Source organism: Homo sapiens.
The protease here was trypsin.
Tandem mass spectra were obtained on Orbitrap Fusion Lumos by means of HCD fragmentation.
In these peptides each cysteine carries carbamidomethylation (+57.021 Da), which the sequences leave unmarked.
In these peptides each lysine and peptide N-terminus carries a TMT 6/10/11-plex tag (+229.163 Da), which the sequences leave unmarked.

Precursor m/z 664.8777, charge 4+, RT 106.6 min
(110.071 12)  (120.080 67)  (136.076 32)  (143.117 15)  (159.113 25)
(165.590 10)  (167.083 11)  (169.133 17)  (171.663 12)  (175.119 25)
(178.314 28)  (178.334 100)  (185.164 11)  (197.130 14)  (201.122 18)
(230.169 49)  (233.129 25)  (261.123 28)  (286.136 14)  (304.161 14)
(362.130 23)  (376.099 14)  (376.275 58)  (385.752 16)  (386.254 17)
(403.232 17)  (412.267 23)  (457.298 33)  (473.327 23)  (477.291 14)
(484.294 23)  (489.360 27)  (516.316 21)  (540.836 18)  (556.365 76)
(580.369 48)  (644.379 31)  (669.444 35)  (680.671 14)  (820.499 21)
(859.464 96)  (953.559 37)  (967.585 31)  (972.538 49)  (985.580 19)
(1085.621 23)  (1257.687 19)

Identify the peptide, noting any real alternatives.
* VQVLTAGSLMGLGDIISQQLVER	99%

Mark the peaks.
175.119 y1
230.169 whole tag
304.161 y2
403.232 y3
457.298 b2
516.316 y4
556.365 b3
644.379 y5
669.444 b4
859.464 y7
967.585 b8-H2O
972.538 y8
985.580 b8
1085.621 y9
1257.687 y11

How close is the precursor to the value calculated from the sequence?
Calc. m/z 664.8781, error -0.6 ppm.

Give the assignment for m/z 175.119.
At m/z 175.119: y1, corresponding to the last residue (R), charge 1+.